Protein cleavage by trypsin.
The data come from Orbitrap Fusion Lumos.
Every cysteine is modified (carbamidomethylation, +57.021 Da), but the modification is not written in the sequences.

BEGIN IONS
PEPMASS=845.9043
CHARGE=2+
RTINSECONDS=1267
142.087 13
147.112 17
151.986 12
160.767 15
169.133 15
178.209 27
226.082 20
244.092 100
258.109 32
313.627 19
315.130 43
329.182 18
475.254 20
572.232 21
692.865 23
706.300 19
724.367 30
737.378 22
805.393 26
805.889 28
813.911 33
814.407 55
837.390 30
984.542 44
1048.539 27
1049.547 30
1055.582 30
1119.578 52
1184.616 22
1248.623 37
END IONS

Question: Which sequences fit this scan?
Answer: {"NEAQEAGQKM(ox)IEQAK": "secure, 99%"}

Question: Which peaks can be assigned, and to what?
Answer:
147.112 y1
475.254 y4
1048.539 y9
1119.578 y10
1248.623 y11
724.367 y13^2
244.092 b2
315.130 b3
572.232 b5
329.182 y3-NH3
984.542 y9-CH4SO
1055.582 y10-CH4SO
226.082 b2-H2O
813.911 precursor-CH4SO^2
837.390 precursor-NH3^2
258.109 internal QE
814.407 precursor-CH4SO^2 13C
1049.547 y9 13C

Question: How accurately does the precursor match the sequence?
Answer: The calculated value is m/z 845.9069, and the resulting error is -3.0 ppm.

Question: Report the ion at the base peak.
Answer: The peak at m/z 244.092 comes from b2, that is, the first 2 residues (NE), charge 1+.

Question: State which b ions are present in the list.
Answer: b2, b3 and b5.